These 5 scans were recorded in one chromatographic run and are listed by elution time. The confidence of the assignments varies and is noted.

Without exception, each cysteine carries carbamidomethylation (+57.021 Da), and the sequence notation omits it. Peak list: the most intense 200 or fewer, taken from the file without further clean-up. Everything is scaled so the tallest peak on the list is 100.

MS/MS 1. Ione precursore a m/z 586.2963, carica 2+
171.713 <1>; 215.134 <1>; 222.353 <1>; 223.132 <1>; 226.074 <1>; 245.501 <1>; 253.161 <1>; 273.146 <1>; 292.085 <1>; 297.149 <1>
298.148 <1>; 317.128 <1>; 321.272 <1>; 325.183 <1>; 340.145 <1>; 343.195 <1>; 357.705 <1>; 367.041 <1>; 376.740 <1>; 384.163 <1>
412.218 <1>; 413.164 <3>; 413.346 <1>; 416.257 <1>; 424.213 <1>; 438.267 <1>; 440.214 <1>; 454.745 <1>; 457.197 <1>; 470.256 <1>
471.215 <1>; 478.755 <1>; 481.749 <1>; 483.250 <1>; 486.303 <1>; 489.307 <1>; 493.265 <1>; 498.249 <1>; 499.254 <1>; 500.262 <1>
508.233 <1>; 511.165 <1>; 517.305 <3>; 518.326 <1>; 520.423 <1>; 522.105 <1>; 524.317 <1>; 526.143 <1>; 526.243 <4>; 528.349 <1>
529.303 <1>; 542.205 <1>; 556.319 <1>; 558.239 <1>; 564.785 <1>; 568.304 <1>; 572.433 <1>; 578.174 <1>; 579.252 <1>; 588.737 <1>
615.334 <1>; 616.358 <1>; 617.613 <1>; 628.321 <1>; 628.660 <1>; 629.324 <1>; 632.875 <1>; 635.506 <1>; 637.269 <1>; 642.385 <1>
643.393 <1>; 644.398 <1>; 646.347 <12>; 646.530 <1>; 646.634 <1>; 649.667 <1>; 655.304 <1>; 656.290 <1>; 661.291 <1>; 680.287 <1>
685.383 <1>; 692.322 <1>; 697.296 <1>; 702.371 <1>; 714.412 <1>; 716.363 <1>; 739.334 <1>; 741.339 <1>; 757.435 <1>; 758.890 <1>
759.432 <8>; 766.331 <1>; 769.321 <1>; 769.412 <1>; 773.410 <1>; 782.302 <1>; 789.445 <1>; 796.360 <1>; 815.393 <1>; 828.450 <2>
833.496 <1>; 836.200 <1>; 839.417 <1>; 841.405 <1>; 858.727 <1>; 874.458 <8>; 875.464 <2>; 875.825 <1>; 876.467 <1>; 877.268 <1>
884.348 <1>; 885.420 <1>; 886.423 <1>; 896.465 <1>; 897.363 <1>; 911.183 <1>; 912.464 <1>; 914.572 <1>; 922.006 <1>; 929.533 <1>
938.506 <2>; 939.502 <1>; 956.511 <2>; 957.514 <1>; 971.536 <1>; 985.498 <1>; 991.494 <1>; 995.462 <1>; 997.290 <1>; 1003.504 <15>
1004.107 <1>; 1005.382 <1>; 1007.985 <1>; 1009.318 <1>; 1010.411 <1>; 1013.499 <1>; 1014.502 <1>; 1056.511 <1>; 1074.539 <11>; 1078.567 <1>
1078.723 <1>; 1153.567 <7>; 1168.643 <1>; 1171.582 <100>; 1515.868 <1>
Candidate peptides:
  PAEDLETQLR | 99%
Share of listed intensity explained: 70%; From protein: Ubiquitin carboxyl-terminal hydrolase (PDIGIT_LOCUS8291, A0A9W4XVY7); Residues: 342-351
Peak assignments:
m/z 1171.582: p
m/z 1003.504: y8
m/z 646.347: y5
m/z 1074.539: y9
m/z 759.432: y6
m/z 874.458: y7
m/z 526.243: b5
m/z 413.164: b4
m/z 517.305: y4
m/z 875.464: y7 isotope
m/z 985.498: y8-H2O
m/z 508.233: b5-H2O
m/z 1056.511: y9-H2O
m/z 416.257: y3
m/z 325.183: int TQL-H2O
m/z 343.195: int TQL
m/z 876.467: y7 2nd isotope

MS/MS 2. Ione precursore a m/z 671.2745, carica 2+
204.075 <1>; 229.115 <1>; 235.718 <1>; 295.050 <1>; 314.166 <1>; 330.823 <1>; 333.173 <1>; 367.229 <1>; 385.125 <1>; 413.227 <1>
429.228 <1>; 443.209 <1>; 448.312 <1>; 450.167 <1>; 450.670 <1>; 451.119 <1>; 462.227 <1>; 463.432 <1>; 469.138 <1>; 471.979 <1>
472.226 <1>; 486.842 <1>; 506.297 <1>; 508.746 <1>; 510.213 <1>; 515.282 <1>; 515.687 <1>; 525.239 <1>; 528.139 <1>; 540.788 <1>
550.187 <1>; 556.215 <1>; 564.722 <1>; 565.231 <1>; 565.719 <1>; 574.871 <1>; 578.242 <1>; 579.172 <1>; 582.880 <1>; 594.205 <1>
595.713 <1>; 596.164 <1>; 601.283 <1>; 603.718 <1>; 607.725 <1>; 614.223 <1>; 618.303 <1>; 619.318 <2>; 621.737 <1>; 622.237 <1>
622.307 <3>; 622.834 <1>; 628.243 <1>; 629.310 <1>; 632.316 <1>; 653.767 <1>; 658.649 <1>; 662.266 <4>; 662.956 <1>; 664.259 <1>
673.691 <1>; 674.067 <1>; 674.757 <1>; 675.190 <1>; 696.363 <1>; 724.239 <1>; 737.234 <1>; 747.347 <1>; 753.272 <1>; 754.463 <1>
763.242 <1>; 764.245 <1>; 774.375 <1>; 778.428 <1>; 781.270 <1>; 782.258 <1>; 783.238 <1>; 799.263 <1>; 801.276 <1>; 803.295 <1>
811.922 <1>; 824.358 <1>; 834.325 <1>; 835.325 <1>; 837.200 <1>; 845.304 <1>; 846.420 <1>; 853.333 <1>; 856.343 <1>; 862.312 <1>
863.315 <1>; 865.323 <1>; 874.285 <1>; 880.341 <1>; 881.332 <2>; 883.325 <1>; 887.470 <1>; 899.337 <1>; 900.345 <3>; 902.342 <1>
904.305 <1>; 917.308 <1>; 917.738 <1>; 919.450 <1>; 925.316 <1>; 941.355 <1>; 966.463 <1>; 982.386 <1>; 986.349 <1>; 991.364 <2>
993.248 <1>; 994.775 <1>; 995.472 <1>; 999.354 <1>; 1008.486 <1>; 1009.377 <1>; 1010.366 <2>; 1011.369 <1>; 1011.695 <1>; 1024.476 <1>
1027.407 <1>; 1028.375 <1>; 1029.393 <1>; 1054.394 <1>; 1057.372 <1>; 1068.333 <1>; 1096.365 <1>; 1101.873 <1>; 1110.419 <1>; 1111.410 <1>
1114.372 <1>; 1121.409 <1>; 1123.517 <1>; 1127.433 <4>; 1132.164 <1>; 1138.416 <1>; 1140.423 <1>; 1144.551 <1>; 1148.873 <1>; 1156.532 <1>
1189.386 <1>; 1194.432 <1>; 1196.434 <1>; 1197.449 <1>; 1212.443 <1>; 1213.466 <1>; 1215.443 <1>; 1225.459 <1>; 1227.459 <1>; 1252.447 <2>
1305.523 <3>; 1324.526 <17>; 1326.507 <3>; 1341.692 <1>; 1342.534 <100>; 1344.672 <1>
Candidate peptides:
  VDVEVEGVEEGK plus an iron(III) ion in place of three protons (+52.911 Da), site not determined | 40%
Peak assignments:
m/z 662.266: p-H2O^2+
m/z 1127.433: y10
m/z 1010.366: y9-H2O
m/z 991.364: b9-H2O
m/z 881.332: y8-H2O
m/z 1028.375: y9
m/z 1110.419: y10-NH3
m/z 1011.369: y9-H2O isotope
m/z 1225.459: y11-NH3
m/z 333.173: y3
m/z 724.239: b6
m/z 601.283: y6-NH3
m/z 1138.416: b10
m/z 443.209: b4
m/z 618.303: y6
m/z 899.337: y8
m/z 1009.377: b9
m/z 862.312: b8-H2O
m/z 782.258: y7-H2O
m/z 621.737: y11^2+
m/z 462.227: y4
m/z 880.341: b8
m/z 314.166: b3
m/z 763.242: b7-H2O
m/z 781.270: b7
m/z 764.245: b7-H2O isotope
m/z 863.315: b8-H2O isotope
m/z 783.238: y7-NH3
m/z 450.167: y8^2+

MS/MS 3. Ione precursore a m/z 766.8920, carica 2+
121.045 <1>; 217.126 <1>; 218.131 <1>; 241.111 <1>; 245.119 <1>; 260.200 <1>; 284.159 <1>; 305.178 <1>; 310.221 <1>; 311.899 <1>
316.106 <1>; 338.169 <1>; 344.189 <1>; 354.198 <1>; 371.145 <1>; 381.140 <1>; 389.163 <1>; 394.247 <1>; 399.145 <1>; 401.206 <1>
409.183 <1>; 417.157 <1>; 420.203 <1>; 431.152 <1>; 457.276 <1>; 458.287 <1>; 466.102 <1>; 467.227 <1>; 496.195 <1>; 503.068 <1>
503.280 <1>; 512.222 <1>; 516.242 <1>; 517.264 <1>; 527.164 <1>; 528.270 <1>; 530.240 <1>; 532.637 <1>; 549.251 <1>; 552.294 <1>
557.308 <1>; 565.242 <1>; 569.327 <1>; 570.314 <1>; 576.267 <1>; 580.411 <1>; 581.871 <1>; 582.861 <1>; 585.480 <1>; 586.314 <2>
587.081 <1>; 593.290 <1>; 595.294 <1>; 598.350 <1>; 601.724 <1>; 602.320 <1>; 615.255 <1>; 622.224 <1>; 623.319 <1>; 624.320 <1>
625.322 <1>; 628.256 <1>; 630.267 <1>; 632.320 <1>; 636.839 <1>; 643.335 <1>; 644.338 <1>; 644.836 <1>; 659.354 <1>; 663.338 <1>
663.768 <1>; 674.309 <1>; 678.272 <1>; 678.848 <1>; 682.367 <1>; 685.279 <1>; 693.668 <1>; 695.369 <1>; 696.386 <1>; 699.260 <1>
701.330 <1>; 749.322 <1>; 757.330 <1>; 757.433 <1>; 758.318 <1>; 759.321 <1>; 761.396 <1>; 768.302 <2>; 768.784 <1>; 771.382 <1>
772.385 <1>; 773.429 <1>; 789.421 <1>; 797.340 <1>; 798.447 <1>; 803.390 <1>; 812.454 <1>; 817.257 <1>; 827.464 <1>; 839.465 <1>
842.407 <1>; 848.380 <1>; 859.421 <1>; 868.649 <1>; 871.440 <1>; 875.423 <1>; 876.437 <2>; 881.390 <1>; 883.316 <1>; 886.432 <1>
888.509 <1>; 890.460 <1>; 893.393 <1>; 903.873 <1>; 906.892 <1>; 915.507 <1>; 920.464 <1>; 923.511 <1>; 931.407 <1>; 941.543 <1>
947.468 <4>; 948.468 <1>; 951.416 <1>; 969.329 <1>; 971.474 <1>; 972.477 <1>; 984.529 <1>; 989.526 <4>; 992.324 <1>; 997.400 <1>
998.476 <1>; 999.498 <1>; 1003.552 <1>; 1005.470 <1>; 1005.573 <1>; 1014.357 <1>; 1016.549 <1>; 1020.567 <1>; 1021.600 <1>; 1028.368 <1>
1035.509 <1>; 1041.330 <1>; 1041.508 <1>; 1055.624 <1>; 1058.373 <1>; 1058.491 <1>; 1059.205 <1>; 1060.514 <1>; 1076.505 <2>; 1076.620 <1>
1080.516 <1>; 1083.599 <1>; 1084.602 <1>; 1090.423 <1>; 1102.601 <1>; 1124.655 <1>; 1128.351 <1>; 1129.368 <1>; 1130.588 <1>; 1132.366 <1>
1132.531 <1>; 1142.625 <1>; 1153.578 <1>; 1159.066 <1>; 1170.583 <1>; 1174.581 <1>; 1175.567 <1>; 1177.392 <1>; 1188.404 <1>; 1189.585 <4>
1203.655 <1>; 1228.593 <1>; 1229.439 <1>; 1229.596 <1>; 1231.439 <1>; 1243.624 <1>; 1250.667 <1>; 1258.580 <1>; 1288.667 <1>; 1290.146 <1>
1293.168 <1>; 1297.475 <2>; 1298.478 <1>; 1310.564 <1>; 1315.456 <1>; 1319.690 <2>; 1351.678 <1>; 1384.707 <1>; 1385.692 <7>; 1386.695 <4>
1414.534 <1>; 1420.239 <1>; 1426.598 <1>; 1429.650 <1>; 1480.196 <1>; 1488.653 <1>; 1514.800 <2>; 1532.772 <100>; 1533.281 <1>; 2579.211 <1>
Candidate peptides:
  FPVLEGEVLEDGTK | 90%
Share of listed intensity explained: 65%; From protein: Tricalbin (PDIGIT_LOCUS7504, A0A9W4XJP3); Residues: 578-591
Peak assignments:
m/z 1532.772: p
m/z 1385.692: y13
m/z 1189.585: y11
m/z 947.468: y9
m/z 1386.695: y13 isotope
m/z 1076.505: y10
m/z 586.314: b5
m/z 344.189: b3
m/z 890.460: y8
m/z 457.276: b4
m/z 871.440: b8
m/z 549.251: y5
m/z 984.529: b9
m/z 644.836: y12^2+
m/z 643.335: b6
m/z 948.468: y9 isotope
m/z 305.178: y3
m/z 1229.596: b11 isotope
m/z 1228.593: b11
m/z 761.396: y7
m/z 530.240: y10-NH3^2+
m/z 420.203: y4
m/z 625.322: b6-H2O
m/z 1058.491: y10-H2O
m/z 595.294: y11^2+
m/z 1288.667: y12
m/z 644.338: b6 isotope

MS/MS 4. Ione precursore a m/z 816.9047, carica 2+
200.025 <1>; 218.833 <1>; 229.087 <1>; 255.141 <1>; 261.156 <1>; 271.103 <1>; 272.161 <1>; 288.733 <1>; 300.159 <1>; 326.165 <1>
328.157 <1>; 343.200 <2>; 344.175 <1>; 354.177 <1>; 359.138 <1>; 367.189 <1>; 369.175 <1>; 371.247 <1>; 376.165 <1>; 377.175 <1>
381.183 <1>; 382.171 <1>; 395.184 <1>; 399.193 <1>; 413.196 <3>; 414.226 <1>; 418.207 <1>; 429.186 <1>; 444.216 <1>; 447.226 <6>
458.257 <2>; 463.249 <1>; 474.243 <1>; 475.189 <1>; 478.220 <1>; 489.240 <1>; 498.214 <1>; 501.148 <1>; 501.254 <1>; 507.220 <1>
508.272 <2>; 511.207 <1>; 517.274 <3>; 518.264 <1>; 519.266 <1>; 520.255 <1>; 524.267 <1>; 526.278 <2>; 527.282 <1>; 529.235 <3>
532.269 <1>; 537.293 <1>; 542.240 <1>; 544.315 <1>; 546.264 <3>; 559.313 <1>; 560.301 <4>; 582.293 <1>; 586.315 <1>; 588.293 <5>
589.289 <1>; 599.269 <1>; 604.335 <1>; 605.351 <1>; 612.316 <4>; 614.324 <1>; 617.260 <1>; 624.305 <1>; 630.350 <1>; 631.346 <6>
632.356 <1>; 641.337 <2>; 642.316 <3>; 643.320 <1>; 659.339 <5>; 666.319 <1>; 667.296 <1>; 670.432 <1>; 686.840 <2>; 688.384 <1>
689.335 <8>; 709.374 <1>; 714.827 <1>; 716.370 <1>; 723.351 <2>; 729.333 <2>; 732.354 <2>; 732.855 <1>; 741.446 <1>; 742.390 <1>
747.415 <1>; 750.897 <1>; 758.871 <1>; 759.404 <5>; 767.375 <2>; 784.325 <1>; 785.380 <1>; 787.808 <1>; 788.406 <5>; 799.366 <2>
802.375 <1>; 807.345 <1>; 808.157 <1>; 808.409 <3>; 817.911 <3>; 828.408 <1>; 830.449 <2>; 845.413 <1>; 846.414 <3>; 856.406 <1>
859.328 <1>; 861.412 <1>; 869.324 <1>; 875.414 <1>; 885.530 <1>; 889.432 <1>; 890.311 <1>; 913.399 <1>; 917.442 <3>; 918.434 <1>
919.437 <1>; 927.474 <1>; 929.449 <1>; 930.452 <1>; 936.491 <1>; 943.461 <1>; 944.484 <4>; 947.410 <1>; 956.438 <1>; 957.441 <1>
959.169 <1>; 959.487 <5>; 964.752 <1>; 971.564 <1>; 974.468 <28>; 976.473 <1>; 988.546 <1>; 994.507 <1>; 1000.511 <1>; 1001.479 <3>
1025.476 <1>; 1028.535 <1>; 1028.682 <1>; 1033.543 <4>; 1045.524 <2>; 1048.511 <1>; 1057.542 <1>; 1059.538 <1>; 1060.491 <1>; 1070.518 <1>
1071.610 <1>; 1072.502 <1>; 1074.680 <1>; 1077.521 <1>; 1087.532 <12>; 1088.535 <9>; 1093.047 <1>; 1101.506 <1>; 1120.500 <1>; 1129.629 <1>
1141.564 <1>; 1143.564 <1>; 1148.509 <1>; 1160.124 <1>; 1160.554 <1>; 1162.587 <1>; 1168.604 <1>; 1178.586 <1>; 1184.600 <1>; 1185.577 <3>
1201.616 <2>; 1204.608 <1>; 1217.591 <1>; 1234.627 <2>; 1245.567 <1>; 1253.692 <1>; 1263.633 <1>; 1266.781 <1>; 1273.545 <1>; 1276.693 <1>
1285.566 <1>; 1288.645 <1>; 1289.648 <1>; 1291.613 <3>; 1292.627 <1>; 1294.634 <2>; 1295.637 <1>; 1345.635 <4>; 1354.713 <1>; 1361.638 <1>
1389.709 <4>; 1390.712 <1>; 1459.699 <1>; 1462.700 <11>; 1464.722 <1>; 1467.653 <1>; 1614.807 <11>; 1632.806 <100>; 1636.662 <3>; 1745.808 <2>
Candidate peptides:
  EITSIEEAQALWNK at M+1 | 90%
Share of listed intensity explained: 13%; From protein: C2H2-type domain-containing protein (PDIGIT_LOCUS2462, A0A9W4U4V5); Residues: 446-459
Peak assignments:
m/z 631.346: y5
m/z 447.226: y3
m/z 759.404: y6
m/z 959.487: y8
m/z 1389.709: y12
m/z 1185.577: b11
m/z 1001.479: b9
m/z 413.196: b4-H2O
m/z 1201.616: y10
m/z 830.449: y7
m/z 526.278: b5-H2O
m/z 686.840: y12-NH3^2+
m/z 1288.645: y11
m/z 802.375: b7
m/z 742.390: y6-NH3
m/z 1289.648: y11 isotope
m/z 1072.502: b10
m/z 614.324: y5-NH3
m/z 527.282: b5-H2O isotope
m/z 261.156: y2
m/z 1070.518: y9-H2O
m/z 326.165: b3-H2O
m/z 1390.712: y12 isotope
m/z 1184.600: y10-NH3
m/z 344.175: b3

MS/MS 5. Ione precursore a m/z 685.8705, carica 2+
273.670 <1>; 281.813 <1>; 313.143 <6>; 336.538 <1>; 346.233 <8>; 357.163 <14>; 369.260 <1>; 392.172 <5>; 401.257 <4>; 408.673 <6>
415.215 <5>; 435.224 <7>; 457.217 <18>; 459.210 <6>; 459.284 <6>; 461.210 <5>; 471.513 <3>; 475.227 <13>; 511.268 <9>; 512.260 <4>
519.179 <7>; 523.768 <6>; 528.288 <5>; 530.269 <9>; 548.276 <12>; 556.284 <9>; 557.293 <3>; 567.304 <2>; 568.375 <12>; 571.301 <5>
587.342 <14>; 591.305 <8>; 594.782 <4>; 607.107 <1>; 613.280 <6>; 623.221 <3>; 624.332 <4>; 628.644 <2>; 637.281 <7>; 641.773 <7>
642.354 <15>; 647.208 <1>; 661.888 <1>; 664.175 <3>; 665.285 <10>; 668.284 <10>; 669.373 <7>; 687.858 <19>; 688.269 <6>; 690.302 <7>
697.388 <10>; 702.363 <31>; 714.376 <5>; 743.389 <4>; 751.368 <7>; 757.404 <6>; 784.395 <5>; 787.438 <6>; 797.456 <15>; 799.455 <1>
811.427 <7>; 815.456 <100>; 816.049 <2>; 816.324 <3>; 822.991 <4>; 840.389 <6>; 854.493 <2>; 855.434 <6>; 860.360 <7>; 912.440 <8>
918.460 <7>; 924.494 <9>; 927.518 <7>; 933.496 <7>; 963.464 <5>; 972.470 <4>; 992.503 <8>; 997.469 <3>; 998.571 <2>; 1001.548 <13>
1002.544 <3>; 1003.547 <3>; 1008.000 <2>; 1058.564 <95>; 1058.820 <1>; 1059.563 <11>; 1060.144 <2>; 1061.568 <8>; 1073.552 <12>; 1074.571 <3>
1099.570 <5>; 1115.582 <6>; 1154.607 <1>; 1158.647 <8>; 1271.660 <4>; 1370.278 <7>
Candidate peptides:
  VGGVGWLDGALGAAK | 99%
Share of listed intensity explained: 42%; From protein: Dynamin-type G domain-containing protein (PDIGIT_LOCUS5686, A0A9W4XIA1); Residues: 748-762
Peak assignments:
m/z 815.456: y9
m/z 1058.564: y11
m/z 702.363: y8
m/z 797.456: y9-H2O
m/z 587.342: y7
m/z 1001.548: y10
m/z 1059.563: y11 isotope
m/z 556.284: b6
m/z 912.440: b10
m/z 669.373: b7
m/z 459.284: y5
m/z 528.288: a6
m/z 784.395: b8
m/z 1271.660: y14
m/z 1002.544: y10 isotope
m/z 1003.547: y10 2nd isotope

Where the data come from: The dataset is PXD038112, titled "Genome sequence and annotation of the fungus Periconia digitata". This sample is of Periconia digitata origin. Recorded for this sample: strain: Y3 (CNCM I-4278); material: mycelium. Digestion: trypsin. Mass spectrometer used: timsTOF Pro.